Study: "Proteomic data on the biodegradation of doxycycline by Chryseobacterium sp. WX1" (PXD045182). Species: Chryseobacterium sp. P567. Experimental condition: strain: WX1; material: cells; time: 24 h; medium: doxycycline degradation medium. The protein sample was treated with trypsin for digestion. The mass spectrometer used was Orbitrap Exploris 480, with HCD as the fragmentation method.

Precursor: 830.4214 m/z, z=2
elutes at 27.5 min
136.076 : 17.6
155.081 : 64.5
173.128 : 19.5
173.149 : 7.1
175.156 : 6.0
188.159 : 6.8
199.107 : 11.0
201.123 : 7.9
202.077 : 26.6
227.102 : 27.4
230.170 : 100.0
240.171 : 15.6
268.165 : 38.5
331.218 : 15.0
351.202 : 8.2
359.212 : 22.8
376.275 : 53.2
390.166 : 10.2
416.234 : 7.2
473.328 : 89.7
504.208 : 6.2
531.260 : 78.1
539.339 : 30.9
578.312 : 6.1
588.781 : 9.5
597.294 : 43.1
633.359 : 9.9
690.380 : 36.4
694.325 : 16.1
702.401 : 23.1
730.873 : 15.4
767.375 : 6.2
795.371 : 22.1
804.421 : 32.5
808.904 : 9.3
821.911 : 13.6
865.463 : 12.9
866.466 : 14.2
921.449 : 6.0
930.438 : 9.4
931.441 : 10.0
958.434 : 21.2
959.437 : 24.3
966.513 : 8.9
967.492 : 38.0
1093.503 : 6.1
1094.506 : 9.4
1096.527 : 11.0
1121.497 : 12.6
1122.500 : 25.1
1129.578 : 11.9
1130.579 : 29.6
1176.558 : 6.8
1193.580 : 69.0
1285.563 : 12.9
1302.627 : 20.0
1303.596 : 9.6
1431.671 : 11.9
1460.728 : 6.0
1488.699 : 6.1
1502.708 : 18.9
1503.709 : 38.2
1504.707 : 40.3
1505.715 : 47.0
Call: (+229.16)-EGDYTYYYK(+229.16), confident, 99%
Modified residues: a TMT 6/10/11-plex tag on the N-terminus and a TMT 6/10/11-plex tag on K9
Formula: C73[13C]8H112N12[15N]2O23
Calculated mass: 1658.8234 Da
Precursor mass error: +2.9 ppm
Explained intensity: 37%
Backbone bonds with an ion: 8 of 8
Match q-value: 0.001
Precursor neutral mass: 1658.828 Da
Order not shown by the fragments: none
Assignments:
376.28,y1
539.34,y2
702.40,y3
865.46,y4
966.51,y5
1129.58,y6
359.21,b1
416.23,b2
531.26,b3
694.33,b4
795.37,b5
958.43,b6
1121.50,b7
331.22,a1
767.38,a5
930.44,a6
1093.50,a7
821.91,precursor-NH3++
136.08,immonium Y
230.17,cleaved tag
866.47,y4 13C
931.44,a6 13C
959.44,b6 13C